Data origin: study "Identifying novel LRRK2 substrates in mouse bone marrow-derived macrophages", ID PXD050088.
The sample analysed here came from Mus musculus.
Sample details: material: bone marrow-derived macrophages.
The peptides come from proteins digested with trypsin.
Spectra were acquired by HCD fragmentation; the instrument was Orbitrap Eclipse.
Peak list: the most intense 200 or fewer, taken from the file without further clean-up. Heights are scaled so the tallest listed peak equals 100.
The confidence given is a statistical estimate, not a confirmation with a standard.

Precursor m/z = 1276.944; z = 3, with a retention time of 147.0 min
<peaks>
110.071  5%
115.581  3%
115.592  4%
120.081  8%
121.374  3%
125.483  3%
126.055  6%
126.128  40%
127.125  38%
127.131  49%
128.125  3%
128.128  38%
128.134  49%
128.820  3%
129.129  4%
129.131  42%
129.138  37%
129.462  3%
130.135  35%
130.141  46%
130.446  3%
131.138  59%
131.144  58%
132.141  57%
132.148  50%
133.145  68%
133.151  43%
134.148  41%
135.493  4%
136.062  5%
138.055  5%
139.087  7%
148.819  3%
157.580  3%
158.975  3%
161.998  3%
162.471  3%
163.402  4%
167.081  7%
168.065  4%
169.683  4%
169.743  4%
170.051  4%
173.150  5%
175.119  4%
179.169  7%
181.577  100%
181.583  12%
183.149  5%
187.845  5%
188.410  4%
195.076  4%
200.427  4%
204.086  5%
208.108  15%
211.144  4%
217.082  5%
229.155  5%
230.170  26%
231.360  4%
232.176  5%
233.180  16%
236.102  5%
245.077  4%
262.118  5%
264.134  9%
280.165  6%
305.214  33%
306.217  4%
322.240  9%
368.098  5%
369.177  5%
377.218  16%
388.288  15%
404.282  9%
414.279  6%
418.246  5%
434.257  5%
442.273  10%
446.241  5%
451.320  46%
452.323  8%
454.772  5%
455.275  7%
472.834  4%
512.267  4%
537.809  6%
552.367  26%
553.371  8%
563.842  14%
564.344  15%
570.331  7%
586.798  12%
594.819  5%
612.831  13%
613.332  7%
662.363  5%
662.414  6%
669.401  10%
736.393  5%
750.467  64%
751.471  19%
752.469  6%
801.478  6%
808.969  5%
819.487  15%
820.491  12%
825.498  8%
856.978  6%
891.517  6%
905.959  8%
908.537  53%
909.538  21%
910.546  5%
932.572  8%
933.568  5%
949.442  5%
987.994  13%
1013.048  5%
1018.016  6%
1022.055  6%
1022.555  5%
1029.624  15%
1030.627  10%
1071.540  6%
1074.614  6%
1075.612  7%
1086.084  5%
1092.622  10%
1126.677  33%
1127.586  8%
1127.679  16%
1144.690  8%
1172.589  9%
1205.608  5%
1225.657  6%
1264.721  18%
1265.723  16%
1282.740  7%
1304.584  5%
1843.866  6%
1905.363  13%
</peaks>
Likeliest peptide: (tmtpro)-HQVRT(ph)PS(ph)PLALEDTVELSS(ph)PPLS(ph)PTTK(tmtpro) 80%; or (tmtpro)-HQVRT(ph)PS(ph)PLALEDTVELS(ph)SPPLS(ph)PTTK(tmtpro) 10%; or (tmtpro)-HQVRT(ph)PS(ph)PLALEDT(ph)VELSSPPLS(ph)PTTK(tmtpro) 5%
Precursor neutral mass: 3827.810 Da
Ion assignments under the best match: {"110.071": "immonium H", "126.128": "reporter ion", "127.125": "reporter ion", "127.131": "reporter ion", "128.125": "reporter ion", "128.128": "reporter ion", "128.134": "reporter ion", "129.129": "reporter ion", "129.131": "reporter ion", "129.138": "reporter ion", "130.135": "reporter ion", "130.141": "reporter ion", "131.138": "reporter ion", "131.144": "reporter ion", "132.141": "reporter ion", "132.148": "reporter ion", "133.145": "reporter ion", "133.151": "reporter ion", "134.148": "reporter ion", "305.214": "tag ion", "306.217": "tag ion isotope", "414.279": "a1", "442.273": "b1", "451.320": "y1", "452.323": "y1 isotope", "454.772": "b5-H3PO4(2+)", "552.367": "y2", "553.371": "y2 isotope", "563.842": "y8-H3PO4(2+)", "564.344": "y8-H3PO4(2+) isotope", "570.331": "b2", "586.798": "b7-H3PO4(2+)", "612.831": "y8(2+)", "613.332": "y8(2+) isotope", "669.401": "b3", "750.467": "y4", "751.471": "y4 isotope", "752.469": "y4 2nd isotope", "819.487": "y5-H3PO4", "820.491": "y5-H3PO4 isotope", "825.498": "b4", "905.959": "b13-H3PO4(2+)", "908.537": "b5-H3PO4", "909.538": "b5-H3PO4 isotope", "910.546": "b5-H3PO4 2nd isotope", "932.572": "y6-H3PO4", "933.568": "y6-H3PO4 isotope", "1029.624": "y7-H3PO4", "1030.627": "y7-H3PO4 isotope", "1126.677": "y8-H3PO4", "1127.679": "y8-H3PO4 isotope", "1172.589": "b7-H3PO4"}